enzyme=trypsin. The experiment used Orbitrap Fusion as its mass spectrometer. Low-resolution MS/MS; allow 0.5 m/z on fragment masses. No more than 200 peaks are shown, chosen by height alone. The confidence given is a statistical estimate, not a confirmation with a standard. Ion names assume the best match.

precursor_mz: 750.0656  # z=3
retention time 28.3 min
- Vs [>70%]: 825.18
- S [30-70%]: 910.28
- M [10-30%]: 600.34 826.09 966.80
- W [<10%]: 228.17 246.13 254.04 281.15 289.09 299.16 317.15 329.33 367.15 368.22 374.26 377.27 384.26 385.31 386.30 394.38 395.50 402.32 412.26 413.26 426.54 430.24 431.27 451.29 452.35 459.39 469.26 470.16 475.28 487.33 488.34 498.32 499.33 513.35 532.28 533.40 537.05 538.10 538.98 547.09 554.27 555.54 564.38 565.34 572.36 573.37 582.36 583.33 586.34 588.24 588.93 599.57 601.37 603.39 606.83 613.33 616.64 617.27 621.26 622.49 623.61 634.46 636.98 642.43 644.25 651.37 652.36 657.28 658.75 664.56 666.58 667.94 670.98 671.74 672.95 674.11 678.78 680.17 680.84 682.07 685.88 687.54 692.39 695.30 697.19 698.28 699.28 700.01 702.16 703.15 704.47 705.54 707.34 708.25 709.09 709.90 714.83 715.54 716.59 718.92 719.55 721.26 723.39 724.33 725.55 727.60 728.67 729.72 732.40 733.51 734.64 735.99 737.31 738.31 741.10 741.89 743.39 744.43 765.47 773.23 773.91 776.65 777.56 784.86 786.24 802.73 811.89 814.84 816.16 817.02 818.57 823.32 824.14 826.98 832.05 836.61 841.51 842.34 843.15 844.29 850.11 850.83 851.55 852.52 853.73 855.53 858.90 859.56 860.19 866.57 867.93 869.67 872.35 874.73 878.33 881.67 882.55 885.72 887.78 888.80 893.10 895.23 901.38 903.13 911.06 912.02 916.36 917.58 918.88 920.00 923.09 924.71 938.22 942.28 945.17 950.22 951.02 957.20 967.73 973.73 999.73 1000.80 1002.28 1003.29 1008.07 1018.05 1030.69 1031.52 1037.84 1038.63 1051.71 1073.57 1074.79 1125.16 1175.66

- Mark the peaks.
  y(5)	532.28
y(16)++	825.18
y(17)++ +I	881.67
y(18)++ +G	910.28
y(19)++ +I	966.80
y(21)++ +GA	1030.69
b(4)	317.15
b(5) +I	430.24
b(6) +G	487.33
b(7) +I	600.34
y(16)-H2O++	816.16
b(5)-H2O	412.26
b(7)-H2O	582.36
a(7)	572.36
b(5)-H2O isotope	413.26
b(5) isotope	431.27
b(6) isotope	488.34
y(5) isotope	533.40
b(7)-H2O isotope	583.33
b(7) isotope	601.37

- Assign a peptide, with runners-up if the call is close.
  TSGAIGIPGYRPAGVFTAGTAQR
Certainty: 99%

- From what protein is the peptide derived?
  FAD-dependent oxidoreductase (PTZ04_20230, A0ABT5UUE5), residues 124 to 146 (not unique: other genes encoding it, 2).

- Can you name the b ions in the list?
  b4, b5, b6 and b7.

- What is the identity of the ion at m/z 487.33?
  At m/z 487.33: b(6), corresponding to the first 6 residues (TSGAIG), charge 1+.